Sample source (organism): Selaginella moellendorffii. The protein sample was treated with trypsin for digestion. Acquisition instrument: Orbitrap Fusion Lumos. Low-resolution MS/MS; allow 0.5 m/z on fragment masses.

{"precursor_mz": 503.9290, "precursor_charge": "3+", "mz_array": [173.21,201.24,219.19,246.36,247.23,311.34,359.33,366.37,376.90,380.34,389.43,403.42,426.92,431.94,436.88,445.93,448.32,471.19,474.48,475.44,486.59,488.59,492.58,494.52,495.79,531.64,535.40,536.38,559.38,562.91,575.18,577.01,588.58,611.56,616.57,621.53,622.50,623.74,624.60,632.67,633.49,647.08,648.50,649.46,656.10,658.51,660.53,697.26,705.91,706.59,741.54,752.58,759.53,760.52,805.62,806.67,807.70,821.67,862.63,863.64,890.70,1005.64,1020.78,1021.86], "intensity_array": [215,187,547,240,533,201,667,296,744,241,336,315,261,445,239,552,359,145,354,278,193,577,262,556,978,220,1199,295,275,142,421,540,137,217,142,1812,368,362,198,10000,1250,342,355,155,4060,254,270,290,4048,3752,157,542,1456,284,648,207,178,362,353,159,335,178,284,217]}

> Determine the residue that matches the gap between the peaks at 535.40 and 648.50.
The distance between the peaks is 113.10, which fits the residue mass of leucine or isoleucine (L/I), 113.08.

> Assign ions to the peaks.
448.32	y3 +WDK
535.40	y4 +S
648.50	y5 +L
426.92	y7 2+ +FG
1020.78	y9 +PA
632.67	y11 2+ +DK
705.91	y12 2+ +F
247.23	b2 +VF
658.51	b6
805.62	b7 +F
403.42	b7 2+
862.63	b8 +G
431.94	b8 2+
488.59	b9 2+ +L
219.19	a2
536.38	y4 M+1
649.46	y5 M+1
806.67	b7 M+1
863.64	b8 M+1
1021.86	y9 M+1

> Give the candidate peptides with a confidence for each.
VFDKPAFGLSWDK, 99%